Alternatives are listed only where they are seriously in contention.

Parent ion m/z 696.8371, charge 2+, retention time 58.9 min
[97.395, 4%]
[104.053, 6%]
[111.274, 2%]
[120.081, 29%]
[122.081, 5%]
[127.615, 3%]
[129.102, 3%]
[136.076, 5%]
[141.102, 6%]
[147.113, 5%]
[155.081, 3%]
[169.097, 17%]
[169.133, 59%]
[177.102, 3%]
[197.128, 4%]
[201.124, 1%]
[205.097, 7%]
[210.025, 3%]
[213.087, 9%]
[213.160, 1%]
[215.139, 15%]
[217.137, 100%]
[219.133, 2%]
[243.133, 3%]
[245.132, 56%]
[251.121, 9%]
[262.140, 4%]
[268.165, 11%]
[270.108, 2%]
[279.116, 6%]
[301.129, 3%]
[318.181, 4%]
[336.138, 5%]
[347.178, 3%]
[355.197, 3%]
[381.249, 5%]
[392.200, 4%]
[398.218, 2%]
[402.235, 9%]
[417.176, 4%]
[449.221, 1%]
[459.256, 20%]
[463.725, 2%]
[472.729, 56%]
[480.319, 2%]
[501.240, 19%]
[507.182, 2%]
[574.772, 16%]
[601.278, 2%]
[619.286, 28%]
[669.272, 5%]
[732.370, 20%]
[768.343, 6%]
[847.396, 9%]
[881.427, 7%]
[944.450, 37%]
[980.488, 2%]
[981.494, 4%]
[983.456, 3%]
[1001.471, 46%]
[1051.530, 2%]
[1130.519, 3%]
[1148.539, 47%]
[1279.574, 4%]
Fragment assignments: {"y1": 147.113, "y4": 402.235, "y5": 459.256, "y6": 619.286, "y7": 732.370, "y8": 847.396, "y9": 944.450, "y9²⁺": 472.729, "y10": 1001.471, "y10²⁺": 501.240, "y11": 1148.539, "y11²⁺": 574.772, "y12": 1279.574, "b2": 245.132, "b3": 392.200, "b4": 449.221, "y1-H2O": 129.102, "y6-H2O": 601.278, "y9-H2O²⁺": 463.725, "y10-H2O": 983.456, "y11-H2O": 1130.519, "a2": 217.137, "int GP": 155.081, "int FG-CO": 177.102, "int FG": 205.097, "int PD": 213.087, "int MF-CO": 251.121, "int GPD": 270.108, "int MF": 279.116, "int MFG": 336.138, "int FGPD": 417.176, "imm(M)": 104.053, "imm(F)": 120.081}
Peptide: IMFGPDIC[Carbamidomethyl]GPGTK (99%)
Modifications: carbamidomethylation on C8; Molecular formula: C61H97N15O18S2; Monoisotopic mass: 1391.6577 Da; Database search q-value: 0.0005; Observed mass: 1391.660 Da

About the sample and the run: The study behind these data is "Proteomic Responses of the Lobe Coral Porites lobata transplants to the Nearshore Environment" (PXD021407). The sample was prepared from Porites lobata. Sample details: material: coral fragment; extract: host S9 post-mitochondrial protein fraction, tryptic digest. The proteins underwent trypsin digestion. These are HCD spectra acquired on Q Exactive.